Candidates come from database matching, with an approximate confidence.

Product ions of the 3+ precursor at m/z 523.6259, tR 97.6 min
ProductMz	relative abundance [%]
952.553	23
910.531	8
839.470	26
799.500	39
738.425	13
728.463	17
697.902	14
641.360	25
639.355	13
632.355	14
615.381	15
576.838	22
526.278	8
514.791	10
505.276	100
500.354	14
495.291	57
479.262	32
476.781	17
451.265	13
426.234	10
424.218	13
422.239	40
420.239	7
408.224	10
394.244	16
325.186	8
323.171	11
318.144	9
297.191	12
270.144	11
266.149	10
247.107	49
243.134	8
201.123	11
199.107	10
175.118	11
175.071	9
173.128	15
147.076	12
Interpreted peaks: 639.355: y6; 738.425: y7; 839.470: y8; 420.239: y8(2+); 952.553: y9; 476.781: y9(2+); 576.838: y11(2+); 641.360: y12(2+); 697.902: y13(2+); 175.071: b2; 632.355: y12-18(2+); 270.144: b3-18; 147.076: a2
Possible peptides:
1. SSLETVLTVLH(+57.02)AGGK [favoured, 70%]

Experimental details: This one is from Arabidopsis thaliana. Proteins were subjected to digestion with trypsin.